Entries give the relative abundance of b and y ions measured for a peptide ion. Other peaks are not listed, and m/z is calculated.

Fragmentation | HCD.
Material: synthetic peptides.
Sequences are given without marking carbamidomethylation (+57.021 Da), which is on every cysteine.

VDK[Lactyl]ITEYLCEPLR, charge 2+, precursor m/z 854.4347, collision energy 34
175.119 242 y1
215.103 48 b2
288.203 15 y2
385.256 310 y3
415.219 999 b3
514.298 95 y4
528.303 52 b4
950.476 166 y7
1194.571 45 b9

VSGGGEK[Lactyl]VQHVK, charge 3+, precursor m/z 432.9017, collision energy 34
147.113 669 y1
187.108 291 b2
246.181 509 y2
383.240 999 y3
405.745 206 y6^2+
498.777 132 y8^2+
511.299 480 y4
527.288 266 y9^2+
555.799 274 y10^2+
610.367 925 y5
810.483 723 y6
939.526 203 y7
996.547 176 y8
1053.569 178 y9

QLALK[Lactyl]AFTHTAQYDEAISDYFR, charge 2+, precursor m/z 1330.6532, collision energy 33
175.119 521 y1
242.150 577 b2
313.187 903 b3
426.271 484 b4
485.251 999 y3
600.278 129 y4
626.387 180 b5
687.310 265 y5
800.394 177 y6
871.431 414 y7
1000.473 594 y8
1278.564 203 y10
1477.659 265 y12
1578.707 283 y13
1715.766 145 y14

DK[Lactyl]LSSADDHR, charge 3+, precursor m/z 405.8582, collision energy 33
156.593 85 y2^2+
175.119 999 y1
214.106 28 y3^2+
271.620 29 y4^2+
307.138 74 y5^2+
312.178 865 y2
316.150 123 b2
350.654 70 y6^2+
394.170 74 y7^2+
427.205 119 y3
429.234 31 b3
542.232 165 y4
613.269 180 y5
700.301 157 y6
787.333 193 y7
900.417 28 y8